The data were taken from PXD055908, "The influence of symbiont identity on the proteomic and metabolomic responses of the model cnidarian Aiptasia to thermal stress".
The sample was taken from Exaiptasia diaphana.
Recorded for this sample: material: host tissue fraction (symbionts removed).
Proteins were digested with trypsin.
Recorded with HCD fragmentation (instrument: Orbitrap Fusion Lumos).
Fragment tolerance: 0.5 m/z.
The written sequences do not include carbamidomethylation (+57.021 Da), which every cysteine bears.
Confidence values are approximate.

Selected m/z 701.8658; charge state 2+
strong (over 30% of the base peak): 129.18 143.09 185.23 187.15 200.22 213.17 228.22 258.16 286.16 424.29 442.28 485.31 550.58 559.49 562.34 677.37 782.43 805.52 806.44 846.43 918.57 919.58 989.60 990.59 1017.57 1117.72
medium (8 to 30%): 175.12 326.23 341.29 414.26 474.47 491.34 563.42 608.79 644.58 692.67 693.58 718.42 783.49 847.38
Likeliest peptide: DAVQALKDAGTSAR
Certainty: confident
Modified residues: none | Formula: C57H99N19O22 | Monoisotopic mass: 1401.7212 Da | Precursor error: -3.0 ppm | Bond coverage: 10 of 13 | Source protein: Tight junction protein ZO-1-like (A0A913X555) | Residues: 284-297
Annotation: 175.12 [y1 +R], 491.34 [y5], 562.34 [y6 +A], 677.37 [y7 +D], 805.52 [y8 +K], 918.57 [y9 +L], 989.60 [y10 +A], 1117.72 [y11 +Q], 559.49 [y11^2+], 608.79 [y12^2+ +V], 644.58 [y13^2+ +A], 187.15 [b2 +DA], 286.16 [b3 +V], 414.26 [b4 +Q], 485.31 [b5 +A], 228.22 [y2-18], 258.16 [a3], 692.67 [prec-18^2+], 563.42 [y6 13C], 806.44 [y8 13C], 919.58 [y9 13C], 990.59 [y10 13C]